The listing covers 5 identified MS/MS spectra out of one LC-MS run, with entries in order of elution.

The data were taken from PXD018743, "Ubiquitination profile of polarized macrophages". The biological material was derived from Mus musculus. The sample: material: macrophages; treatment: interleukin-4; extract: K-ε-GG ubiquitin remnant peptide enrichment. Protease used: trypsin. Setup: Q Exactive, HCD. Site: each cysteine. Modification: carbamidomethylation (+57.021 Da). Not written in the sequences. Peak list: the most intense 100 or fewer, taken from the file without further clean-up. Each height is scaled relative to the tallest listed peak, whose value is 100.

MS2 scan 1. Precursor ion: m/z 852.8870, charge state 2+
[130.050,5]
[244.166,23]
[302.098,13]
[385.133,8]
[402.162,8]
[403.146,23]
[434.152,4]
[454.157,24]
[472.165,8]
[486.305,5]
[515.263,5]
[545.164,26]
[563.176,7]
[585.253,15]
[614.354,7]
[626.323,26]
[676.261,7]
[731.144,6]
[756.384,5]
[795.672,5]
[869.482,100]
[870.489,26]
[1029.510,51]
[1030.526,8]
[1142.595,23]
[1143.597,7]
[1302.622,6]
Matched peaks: 244.166 y2 +PK, 486.305 y3 +K(+114.04), 614.354 y5 +GA, 869.482 y8 +PAS, 1029.510 y9 +C, 515.263 y9 2+, 1142.595 y10 +L, 1302.622 y11 +C, 130.050 b1 +(+42.01)-S, 302.098 b3 +GD, 403.146 b4 +T, 563.176 b5 +C, 676.261 b6 +L, 385.133 b4-H2O, 545.164 b5-H2O, 434.152 internal CLC, 626.323 internal PASGAK(+114.04), 870.489 y8 M+1, 1143.597 y10 M+1
Suggested sequence: (+42.01)-SGDTCLCPASGAK(+114.04)PK
Match probability: 99%

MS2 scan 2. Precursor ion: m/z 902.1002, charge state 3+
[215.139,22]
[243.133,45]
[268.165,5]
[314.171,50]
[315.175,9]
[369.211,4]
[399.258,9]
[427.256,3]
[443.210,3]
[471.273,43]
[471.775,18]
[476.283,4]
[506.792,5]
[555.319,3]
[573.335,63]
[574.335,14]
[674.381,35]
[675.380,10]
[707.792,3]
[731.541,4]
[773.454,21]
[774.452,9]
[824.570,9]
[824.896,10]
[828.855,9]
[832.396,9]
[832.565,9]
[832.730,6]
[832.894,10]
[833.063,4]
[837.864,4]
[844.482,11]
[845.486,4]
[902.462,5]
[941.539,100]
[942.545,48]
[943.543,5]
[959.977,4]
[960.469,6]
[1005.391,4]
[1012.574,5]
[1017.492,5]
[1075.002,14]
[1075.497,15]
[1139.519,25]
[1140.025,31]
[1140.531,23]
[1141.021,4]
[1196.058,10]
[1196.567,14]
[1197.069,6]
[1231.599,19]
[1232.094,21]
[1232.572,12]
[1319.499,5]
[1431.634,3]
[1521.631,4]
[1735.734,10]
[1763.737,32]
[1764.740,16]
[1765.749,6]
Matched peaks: 476.283 y3 +SK(+114.04)K, 573.335 y4 +P, 674.381 y5 +T, 773.454 y6 +V, 844.482 y7 +A, 941.539 y8 +P, 471.273 y8 2+, 1012.574 y9 +A, 506.792 y9 2+, 959.977 y18 2+, 1017.492 y19 2+ +D, 1075.002 y20 2+ +D, 1139.519 y21 2+ +E, 1196.058 y22 2+ +I, 1231.599 y23 2+ +A, 243.133 b2 +LE, 314.171 b3 +A, 427.256 b4 +I, 1431.634 b13, 1763.737 b17, 555.319 y4-H2O, 707.792 b13-NH3 2+, 837.864 b16-H2O 2+, 215.139 a2, 399.258 a4, 268.165 internal PAV, 369.211 internal PAVT, 443.210 internal EAIE, 315.175 b3 M+1, 471.775 y8 2+ M+1, 574.335 y4 M+1, 675.380 y5 M+1, 774.452 y6 M+1, 845.486 y7 M+1, 942.545 y8 M+1, 943.543 y8 M+2, 1075.497 y20 2+ M+1, 1140.025 y21 2+ M+1, 1140.531 y21 2+ M+2, 1196.567 y22 2+ M+1, 1197.069 y22 2+ M+2, 1232.094 y23 2+ M+1, 1764.740 b17 M+1, 1765.749 b17 M+2
Suggested sequence: LEAIEDDSGRETDSSSAPAVTPSK(+114.04)K
Match probability: 99%

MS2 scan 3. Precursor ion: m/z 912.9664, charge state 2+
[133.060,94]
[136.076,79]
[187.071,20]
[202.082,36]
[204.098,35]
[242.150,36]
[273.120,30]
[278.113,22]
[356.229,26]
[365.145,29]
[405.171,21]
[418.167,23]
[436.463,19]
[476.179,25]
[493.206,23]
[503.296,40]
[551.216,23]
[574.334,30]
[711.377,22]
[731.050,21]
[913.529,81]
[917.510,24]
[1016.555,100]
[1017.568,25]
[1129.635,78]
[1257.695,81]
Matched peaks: 133.060 y1 +N, 204.098 y2 +A, 405.171 y4 +NS, 356.229 b2 +K(+114.04)L, 503.296 b3 +F, 574.334 b4 +A, 1016.555 b8, 1129.635 b9 +L, 1257.695 b10 +Q, 187.071 y2-NH3, 273.120 y3-H2O, 202.082 internal NS, 242.150 internal LQ, 278.113 internal YN, 365.145 internal YNS, 493.206 internal QYNS, 136.076 imm Y
Suggested sequence: K(+114.04)LFASQQVLQYNSAN
Match probability: 99%

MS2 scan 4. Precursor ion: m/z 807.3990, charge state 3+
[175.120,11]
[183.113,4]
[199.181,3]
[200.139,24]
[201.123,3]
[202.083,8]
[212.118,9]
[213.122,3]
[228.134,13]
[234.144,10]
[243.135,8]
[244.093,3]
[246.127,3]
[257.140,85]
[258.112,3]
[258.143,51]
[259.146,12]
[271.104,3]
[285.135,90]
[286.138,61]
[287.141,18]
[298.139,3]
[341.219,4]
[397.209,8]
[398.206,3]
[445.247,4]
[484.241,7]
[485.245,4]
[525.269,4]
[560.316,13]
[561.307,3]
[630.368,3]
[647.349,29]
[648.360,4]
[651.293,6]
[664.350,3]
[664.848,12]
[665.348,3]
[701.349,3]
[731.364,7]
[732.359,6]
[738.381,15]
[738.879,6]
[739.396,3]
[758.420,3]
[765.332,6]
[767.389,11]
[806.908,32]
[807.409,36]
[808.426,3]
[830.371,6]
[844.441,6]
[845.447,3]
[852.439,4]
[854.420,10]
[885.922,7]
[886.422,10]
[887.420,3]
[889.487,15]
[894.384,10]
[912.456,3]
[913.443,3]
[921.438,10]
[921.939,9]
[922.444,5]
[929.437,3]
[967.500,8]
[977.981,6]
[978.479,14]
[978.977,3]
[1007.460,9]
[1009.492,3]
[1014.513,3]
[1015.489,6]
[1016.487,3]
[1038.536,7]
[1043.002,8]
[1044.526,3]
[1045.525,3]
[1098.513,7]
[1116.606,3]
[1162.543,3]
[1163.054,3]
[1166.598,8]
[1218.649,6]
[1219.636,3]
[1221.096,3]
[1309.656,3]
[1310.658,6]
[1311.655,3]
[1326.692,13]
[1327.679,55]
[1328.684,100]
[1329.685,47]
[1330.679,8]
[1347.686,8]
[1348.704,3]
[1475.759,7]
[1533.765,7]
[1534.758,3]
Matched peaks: 175.120 y1 +R, 560.316 y6, 647.349 y7 +S, 889.487 y8 +K(+114.04), 445.247 y8 2+, 1218.649 y11 +DTL, 1347.686 y12 +E, 1533.765 y13 +W, 767.389 y13 2+, 852.439 y15 2+ +GL, 202.083 b3 +SGG, 1014.513 y19-NH3 2+, 271.104 b4-H2O, 1534.758 y13 M+1
Suggested sequence: SGGSSGGNLGLWEDTLK(+114.04)SGGSLAR
Match probability: 99%

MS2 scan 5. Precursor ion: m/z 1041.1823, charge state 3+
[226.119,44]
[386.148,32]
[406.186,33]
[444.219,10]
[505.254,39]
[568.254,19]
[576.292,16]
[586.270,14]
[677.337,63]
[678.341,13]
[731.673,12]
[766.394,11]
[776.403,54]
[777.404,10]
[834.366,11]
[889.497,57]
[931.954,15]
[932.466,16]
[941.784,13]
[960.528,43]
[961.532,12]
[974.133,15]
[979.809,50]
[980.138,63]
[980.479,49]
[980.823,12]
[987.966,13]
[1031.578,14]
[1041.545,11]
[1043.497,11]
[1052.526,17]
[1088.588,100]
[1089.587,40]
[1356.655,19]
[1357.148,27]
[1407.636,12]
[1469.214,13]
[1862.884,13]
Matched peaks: 406.186 y3 +ACR, 505.254 y4 +V, 576.292 y5 +A, 677.337 y6 +T, 776.403 y7 +V, 889.497 y8 +L, 960.528 y9 +A, 1088.588 y11 +GA, 1862.884 y18, 931.954 y18 2+, 1052.526 y20 2+ +LQ, 1356.655 y25 2+, 1469.214 y27 2+ +PQ, 979.809 y27 3+, 226.119 internal PQ, 386.148 internal PQC, 444.219 internal GSGK(+114.04), 678.341 y6 M+1, 777.404 y7 M+1, 961.532 y9 M+1, 980.138 y27 3+ M+1, 980.479 y27 3+ M+2, 1089.587 y11 M+1, 1357.148 y25 2+ M+1
Suggested sequence: LAPQCTVTFLQSEDGSGK(+114.04)GAALVTAVACR
Match probability: 99%